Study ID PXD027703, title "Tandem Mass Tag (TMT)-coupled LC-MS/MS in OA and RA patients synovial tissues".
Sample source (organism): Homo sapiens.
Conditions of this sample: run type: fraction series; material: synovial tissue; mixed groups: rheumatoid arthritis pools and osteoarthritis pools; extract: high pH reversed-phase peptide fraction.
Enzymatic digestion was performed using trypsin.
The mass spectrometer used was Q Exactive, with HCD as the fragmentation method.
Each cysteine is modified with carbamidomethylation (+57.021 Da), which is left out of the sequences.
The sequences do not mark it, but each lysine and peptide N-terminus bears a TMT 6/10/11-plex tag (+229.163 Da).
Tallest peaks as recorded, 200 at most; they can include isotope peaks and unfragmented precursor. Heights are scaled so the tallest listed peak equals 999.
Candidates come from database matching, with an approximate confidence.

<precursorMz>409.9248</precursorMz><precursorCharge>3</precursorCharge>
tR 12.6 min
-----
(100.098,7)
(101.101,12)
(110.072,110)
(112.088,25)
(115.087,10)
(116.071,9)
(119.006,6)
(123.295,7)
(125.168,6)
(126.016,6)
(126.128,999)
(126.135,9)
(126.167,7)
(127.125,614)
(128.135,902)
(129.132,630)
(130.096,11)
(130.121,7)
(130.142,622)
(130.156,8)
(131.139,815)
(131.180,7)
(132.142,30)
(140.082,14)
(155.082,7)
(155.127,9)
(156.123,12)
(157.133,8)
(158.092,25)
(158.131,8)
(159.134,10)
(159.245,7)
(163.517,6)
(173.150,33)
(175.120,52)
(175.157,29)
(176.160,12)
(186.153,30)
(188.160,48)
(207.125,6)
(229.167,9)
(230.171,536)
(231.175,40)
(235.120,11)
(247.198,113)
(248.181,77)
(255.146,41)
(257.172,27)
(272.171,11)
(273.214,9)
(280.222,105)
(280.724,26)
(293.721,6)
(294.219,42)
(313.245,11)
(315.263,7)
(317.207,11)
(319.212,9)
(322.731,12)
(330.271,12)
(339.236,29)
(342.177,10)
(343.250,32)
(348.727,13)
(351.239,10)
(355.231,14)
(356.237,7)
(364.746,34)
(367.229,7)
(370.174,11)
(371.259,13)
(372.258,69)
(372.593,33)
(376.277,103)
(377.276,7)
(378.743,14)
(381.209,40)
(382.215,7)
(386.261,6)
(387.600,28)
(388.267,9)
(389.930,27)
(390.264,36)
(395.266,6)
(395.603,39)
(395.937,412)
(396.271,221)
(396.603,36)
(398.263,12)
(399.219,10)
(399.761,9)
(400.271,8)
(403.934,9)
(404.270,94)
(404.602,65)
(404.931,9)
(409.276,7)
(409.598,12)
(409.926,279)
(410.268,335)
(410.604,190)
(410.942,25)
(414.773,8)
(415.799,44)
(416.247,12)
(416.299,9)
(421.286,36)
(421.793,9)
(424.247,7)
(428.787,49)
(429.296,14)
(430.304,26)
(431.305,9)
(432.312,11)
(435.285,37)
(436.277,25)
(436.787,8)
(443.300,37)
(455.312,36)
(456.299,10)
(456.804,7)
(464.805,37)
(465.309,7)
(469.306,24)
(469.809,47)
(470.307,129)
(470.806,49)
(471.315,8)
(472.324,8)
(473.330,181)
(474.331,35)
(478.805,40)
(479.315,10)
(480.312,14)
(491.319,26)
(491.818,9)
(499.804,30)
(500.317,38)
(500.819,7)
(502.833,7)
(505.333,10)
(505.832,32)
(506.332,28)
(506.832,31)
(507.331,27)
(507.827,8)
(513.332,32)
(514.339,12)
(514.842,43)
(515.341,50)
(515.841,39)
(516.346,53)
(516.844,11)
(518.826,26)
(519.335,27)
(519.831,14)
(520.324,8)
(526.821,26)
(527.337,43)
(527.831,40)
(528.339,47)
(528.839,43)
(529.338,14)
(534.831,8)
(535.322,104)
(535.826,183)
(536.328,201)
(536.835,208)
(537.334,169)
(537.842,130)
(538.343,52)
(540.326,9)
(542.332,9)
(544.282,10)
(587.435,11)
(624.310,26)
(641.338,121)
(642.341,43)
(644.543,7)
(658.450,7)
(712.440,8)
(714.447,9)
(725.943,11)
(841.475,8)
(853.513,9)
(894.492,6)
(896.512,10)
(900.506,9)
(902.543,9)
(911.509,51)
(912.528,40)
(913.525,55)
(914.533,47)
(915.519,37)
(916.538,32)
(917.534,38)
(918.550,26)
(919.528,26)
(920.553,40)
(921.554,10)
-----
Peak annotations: imm R-NH3 (112.088), tag reporter (126.128), tag reporter (126.135), tag reporter (127.125), tag reporter (128.135), tag reporter (129.132), tag reporter (130.142), tag reporter (131.139), tag reporter iso1 (132.142), y1-NH3 (158.092), y1 (175.120), intact tag (230.171), intact tag iso1 (231.175), y2-NH3 (255.146), y2 (272.171), b1²⁺ (294.219), b2²⁺ (322.731), b3²⁺ (371.259), precursor³⁺ (409.926), b4²⁺ (414.773), b6²⁺ (478.805), b7-NH3²⁺ (518.826), b7²⁺ (527.337), b1 (587.435), y7-NH3 (624.310), y7 (641.338), y7 iso1 (642.341)
Proposed peptide: KGPSAGPR
Probability: 90%
Other possibilities: -
Modifications: only the fixed ones | Monoisotopic mass: 1226.7501 Da | Error: +2.0 ppm | Explained intensity: 49% | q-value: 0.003 | From protein: Claudin-23 (CLDN23, Q96B33) | Observed mass: 1226.753 Da | Residues the ladder does not order: A5-G6